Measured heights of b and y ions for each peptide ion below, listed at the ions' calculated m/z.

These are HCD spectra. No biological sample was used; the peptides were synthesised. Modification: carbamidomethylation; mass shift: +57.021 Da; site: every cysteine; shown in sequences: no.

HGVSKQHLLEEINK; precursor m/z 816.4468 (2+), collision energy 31
(147.1128, 20) y1;
(195.0876, 73) b2;
(261.1557, 93) y2;
(294.1561, 60) b3;
(374.2398, 40) y3;
(381.1881, 20) b4;
(500.7880, 20) b9^2;
(503.2824, 33) y4;
(509.2831, 27) b5;
(565.3093, 27) b10^2;
(629.8306, 100) b11^2;
(632.3250, 27) y5;
(637.3416, 13) b6;
(686.3726, 73) b12^2;
(719.4066, 13) y12^2;
(743.3940, 67) b13^2;
(745.4091, 33) y6;
(747.9174, 47) y13^2;
(774.4006, 20) b7;
(858.4931, 20) y7;
(887.4846, 40) b8;
(995.5520, 27) y8;
(1000.5687, 33) b9;
(1123.6106, 20) y9;
(1129.6113, 27) b10;
(1251.7056, 13) y10;
(1258.6538, 33) b11;
(1338.7375, 27) y11;
(1371.7379, 27) b12;
(1437.8060, 13) y12;
(1494.8275, 13) y13

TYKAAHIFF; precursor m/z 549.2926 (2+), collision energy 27
(166.0863, 56) y1;
(265.1183, 34) b2;
(313.1547, 100) y2;
(336.6768, 50) b6^2;
(393.2133, 89) b3;
(417.2371, 26) y7^2;
(426.2387, 4) y3;
(464.2504, 6) b4;
(466.7531, 54) b8^2;
(498.7687, 12) y8^2;
(535.2875, 9) b5;
(563.2977, 10) y4;
(634.3348, 6) y5;
(672.3464, 99) b6;
(705.3719, 25) y6;
(785.4304, 100) b7;
(833.4669, 76) y7;
(932.4988, 13) b8;
(996.5302, 6) y8

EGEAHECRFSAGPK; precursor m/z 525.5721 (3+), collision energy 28
(147.1128, 4) y1;
(187.0713, 6) b2;
(244.1656, 5) y2;
(301.1870, 3) y3;
(316.1139, 6) b3;
(372.2242, 2) y4;
(381.7165, 1) y7^2;
(459.2562, 3) y5;
(461.7318, 44) y8^2;
(485.1958, 1) b8^2;
(526.2531, 100) y9^2;
(594.7826, 54) y10^2;
(602.2460, 2) b10^2;
(606.3246, 4) y6;
(630.3011, 49) y11^2;
(637.7646, 1) b11^2;
(653.2526, 5) b6;
(666.2753, 15) b12^2;
(694.8224, 18) y12^2;
(714.8017, 14) b13^2;
(723.3331, 26) y13^2

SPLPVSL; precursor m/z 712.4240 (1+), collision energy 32
(185.0921, 15) b2;
(219.1339, 16) y2;
(298.1761, 18) b3;
(318.2024, 4) y3;
(395.2289, 12) b4;
(415.2551, 100) y4;
(494.2973, 13) b5;
(528.3392, 11) y5;
(581.3293, 4) b6

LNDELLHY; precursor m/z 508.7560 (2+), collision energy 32
(182.0812, 7) y1;
(228.1343, 18) b2;
(319.1401, 100) y2;
(343.1612, 5) b3;
(432.2242, 25) y3;
(472.2038, 12) b4;
(545.3082, 16) y4;
(585.2878, 5) b5;
(674.3508, 14) y5;
(789.3777, 37) y6;
(903.4207, 39) y7

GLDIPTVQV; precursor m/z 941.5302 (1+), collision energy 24
(246.1448, 2) y2;
(286.1397, 4) b3;
(345.2133, 2) y3;
(399.2238, 5) b4;
(496.2766, 2) b5;
(543.3137, 100) y5;
(597.3243, 3) b6;
(656.3978, 4) y6;
(696.3926, 36) b7;
(824.4512, 13) b8

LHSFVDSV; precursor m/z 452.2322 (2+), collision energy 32
(118.0863, 89) y1;
(205.1183, 57) y2;
(251.1503, 100) b2;
(338.1823, 45) b3;
(419.2137, 14) y4;
(485.2507, 29) b4;
(584.3191, 35) b5;
(699.3461, 33) b6;
(786.3781, 11) b7

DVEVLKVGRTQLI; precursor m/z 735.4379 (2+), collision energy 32
(132.1019, 5) y1;
(215.1026, 41) b2;
(245.1860, 5) y2;
(344.1452, 100) b3;
(443.2137, 46) b4;
(457.7927, 10) y8^2;
(514.3348, 8) y9^2;
(549.3193, 1) b10^2;
(556.2977, 10) b5;
(563.8690, 8) y10^2;
(613.3486, 9) b11^2;
(628.3903, 14) y11^2;
(630.3933, 3) y5;
(669.8906, 8) b12^2;
(684.3926, 1) b6;
(687.4148, 44) y6;
(786.4832, 55) y7;
(914.5782, 53) y8;
(996.5837, 2) b9;
(1027.6622, 40) y9;
(1126.7307, 9) y10;
(1225.6899, 1) b11;
(1255.7732, 5) y11

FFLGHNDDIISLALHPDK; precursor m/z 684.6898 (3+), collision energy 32
(147.1128, 24) y1;
(262.1397, 6) y2;
(295.1441, 27) b2;
(340.6899, 4) y6^2;
(359.1925, 57) y3;
(397.2320, 3) y7^2;
(440.7480, 12) y8^2;
(473.7063, 20) b8^2;
(496.2514, 20) y4;
(497.2900, 3) y9^2;
(602.3085, 10) b5;
(609.3355, 19) y5;
(630.3064, 7) b11^2;
(680.3726, 56) y6;
(716.3515, 8) b6;
(793.4567, 28) y7;
(822.9207, 13) y15^2;
(831.3784, 3) b7;
(879.4626, 14) y16^2;
(880.4887, 100) y8;
(946.4053, 90) b8;
(952.9969, 4) y17^2;
(953.4783, 3) b17^2;
(993.5728, 23) y9;
(1059.4894, 83) b9;
(1172.5735, 8) b10;
(1259.6055, 4) b11

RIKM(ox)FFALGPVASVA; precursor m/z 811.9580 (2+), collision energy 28
(189.1234, 22) y2;
(270.1924, 16) b2;
(276.1554, 5) y3;
(347.1925, 9) y4;
(398.2874, 9) b3;
(455.7520, 3) b7^2;
(512.2941, 10) b8^2;
(540.8048, 21) b9^2;
(543.3137, 22) y6;
(545.3228, 7) b4;
(589.3312, 41) b10^2;
(600.3351, 22) y7;
(638.8654, 100) b11^2;
(674.3839, 86) b12^2;
(692.3912, 7) b5;
(713.4192, 9) y8;
(717.9000, 95) b13^2;
(767.4341, 47) b14^2;
(784.4564, 3) y9;
(839.4597, 16) b6;
(910.4968, 33) b7;
(1023.5808, 55) b8;
(1078.5931, 7) y11;
(1080.6023, 45) b9;
(1276.7235, 14) b11;
(1347.7606, 14) b12;
(1434.7926, 9) b13